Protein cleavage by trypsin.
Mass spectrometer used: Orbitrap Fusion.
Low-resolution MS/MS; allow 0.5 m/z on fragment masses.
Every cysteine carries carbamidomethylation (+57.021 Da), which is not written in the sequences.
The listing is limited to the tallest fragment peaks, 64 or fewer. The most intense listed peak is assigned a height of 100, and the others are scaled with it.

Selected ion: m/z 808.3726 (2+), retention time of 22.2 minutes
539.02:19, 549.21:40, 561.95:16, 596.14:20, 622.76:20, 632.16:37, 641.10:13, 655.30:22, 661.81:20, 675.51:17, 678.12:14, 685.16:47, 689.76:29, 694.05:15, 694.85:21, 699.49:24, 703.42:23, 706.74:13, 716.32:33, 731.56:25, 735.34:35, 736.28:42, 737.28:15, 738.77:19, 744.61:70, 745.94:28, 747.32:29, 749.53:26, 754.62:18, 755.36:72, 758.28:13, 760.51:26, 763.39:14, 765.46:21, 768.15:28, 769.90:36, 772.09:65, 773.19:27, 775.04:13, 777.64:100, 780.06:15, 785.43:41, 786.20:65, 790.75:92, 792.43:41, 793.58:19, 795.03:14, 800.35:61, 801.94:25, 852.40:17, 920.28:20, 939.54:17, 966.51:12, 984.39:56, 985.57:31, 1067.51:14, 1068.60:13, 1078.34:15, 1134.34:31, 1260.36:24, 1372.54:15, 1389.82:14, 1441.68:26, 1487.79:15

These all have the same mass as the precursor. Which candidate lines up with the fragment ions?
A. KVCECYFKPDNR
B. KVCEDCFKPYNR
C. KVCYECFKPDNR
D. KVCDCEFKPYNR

The answer is B, KVCEDCFKPYNR.

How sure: firm, 99%
Ion assignments: y11 2+ = 744.61 | y7 = 984.39 | b6 = 792.43 | y4 = 549.21 | b5 = 632.16 | y7 isotope = 985.57 | b11 = 1441.68 | y10 2+ = 694.85 | b6 isotope = 793.58 | y11 = 1487.79 | b8 = 1067.51